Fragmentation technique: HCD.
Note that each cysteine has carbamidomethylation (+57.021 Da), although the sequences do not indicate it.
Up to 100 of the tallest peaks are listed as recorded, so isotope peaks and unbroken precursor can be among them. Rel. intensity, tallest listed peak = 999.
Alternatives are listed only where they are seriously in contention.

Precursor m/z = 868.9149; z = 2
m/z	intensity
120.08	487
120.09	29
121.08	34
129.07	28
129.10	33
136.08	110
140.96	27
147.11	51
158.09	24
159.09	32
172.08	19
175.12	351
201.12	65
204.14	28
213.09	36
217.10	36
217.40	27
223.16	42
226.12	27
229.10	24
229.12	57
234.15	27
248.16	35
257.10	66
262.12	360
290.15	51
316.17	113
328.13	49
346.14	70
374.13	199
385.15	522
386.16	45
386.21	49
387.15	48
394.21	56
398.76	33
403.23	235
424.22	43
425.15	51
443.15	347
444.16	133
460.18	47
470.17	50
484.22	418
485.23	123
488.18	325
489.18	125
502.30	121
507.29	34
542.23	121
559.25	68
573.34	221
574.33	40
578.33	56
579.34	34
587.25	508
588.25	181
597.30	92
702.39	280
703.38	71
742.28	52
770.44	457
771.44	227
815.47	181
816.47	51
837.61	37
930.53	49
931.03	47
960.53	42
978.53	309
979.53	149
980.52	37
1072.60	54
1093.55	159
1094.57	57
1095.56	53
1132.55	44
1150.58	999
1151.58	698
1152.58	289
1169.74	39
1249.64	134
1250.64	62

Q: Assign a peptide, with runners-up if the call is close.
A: (-17.03)-QDFNVGDYIEAVLDR
Estimated confidence: very strong
Alternatives: none found

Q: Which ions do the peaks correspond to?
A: 1150.58 [y10], 1151.58 [y10 M+1], 587.25 [b5], 120.08 [imm(F)], 262.12 [internal FN], 175.12 [y1], 488.18 [b4], 978.53 [y8], 1152.58 [y10 M+2], 702.39 [y6], 403.23 [y3], 573.34 [y5], 374.13 [b3], 588.25 [b5 M+1], 815.47 [y7], 1093.55 [y9], 979.53 [y8 M+1], 1249.64 [y11], 502.30 [y4], 136.08 [imm(Y)], 346.14 [a3], 559.25 [a5], 201.12 [internal LD-CO], 1250.64 [y11 M+1], 229.12 [internal LD], 742.28 [b7-NH3], 290.15 [y2], 816.47 [y7 M+1], 470.17 [b4-H2O], 386.21 [y3-NH3], 460.18 [a4], 1132.55 [y10-H2O], 121.08 [imm(F) M+1], 158.09 [y1-NH3]

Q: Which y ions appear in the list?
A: y1, y2, y3, y4, y5, y6, y7, y8, y9, y10 and y11.